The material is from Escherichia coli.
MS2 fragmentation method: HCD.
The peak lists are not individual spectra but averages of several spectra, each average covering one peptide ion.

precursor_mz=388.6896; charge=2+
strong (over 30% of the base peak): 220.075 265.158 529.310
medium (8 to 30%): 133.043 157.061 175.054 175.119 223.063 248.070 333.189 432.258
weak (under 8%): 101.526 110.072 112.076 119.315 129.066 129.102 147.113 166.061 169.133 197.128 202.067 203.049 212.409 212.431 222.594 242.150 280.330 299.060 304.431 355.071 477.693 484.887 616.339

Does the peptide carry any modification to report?
Yes. Present: carbamidomethylation on C1.

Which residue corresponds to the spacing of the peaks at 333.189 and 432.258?
Delta = 99.069; match: valine (V) (residue mass 99.068).

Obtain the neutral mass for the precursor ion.
The expression (m/z − 1.00728) × 2 evaluates to 775.365 Da.

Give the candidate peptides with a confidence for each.
C(+57.02)SPVTGR
ID confidence: firm

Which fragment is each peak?
| m/z | ion |
|---|---|
| 175.119 | y1 |
| 333.189 | y3 |
| 432.258 | y4 |
| 529.310 | y5 |
| 265.158 | y5^2 |
| 616.339 | y6 |
| 248.070 | b2 |
| 133.043 | a1 |
| 220.075 | a2 |
| 169.133 | internal PV-28 |
| 197.128 | internal PV |

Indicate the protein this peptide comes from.
Ribosomal large subunit pseudouridine synthase C (rluC, P0AA39), residues 234 to 240.

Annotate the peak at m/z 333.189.
m/z 333.189, ion y3, the last 3 residues (TGR), charge 1+.

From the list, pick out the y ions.
y1, y3, y4, y5 and y6.